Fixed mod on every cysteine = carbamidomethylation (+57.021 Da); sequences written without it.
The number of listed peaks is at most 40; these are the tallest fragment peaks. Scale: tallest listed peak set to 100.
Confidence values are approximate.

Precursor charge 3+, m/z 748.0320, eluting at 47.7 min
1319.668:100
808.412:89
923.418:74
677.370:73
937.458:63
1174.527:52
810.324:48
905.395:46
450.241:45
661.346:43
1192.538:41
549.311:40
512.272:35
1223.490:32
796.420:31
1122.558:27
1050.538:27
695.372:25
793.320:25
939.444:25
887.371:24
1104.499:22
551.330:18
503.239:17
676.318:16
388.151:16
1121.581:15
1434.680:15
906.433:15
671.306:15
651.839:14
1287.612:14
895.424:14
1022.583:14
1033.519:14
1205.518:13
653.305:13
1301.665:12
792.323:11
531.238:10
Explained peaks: {"y3 +FQR": 450.241, "y4 +V": 549.311, "y5 +Q": 677.370, "y6 +M": 808.412, "y7 +E": 937.458, "y8 +I": 1050.538, "y9 +A": 1121.581, "y11 +PT": 1319.668, "b9": 810.324, "b10 +I": 923.418, "b13 +PTA": 1192.538, "b15 +IE": 1434.680, "y8-NH3": 1033.519, "y11-H2O": 1301.665, "y11-NH3^2": 651.839, "b9-H2O": 792.323, "b10-H2O": 905.395, "b13-H2O": 1174.527, "b14-H2O": 1287.612, "internal-PTAIE": 512.272}
Candidate: YASAGDGSTIPTAIEMQVFQR (good, 90%)
PTMs: none
Chemical formula: C97H152N26O33S
Calculated monoisotopic mass: 2241.0736 Da
Precursor error: +0.3 ppm
Matched intensity: 66%
Bond coverage: 9 of 20
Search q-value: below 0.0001
Protein: Iron complex outermembrane recepter protein (SAMN05444388_11214, A0A1M5TRN1)
Taxon: Flavobacterium johnsoniae
Measured neutral mass: 2241.074 Da

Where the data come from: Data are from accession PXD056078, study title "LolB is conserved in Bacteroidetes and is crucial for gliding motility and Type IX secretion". The sample analysed here came from Flavobacterium johnsoniae. The protease used was trypsin. These spectra were measured on timsTOF Pro.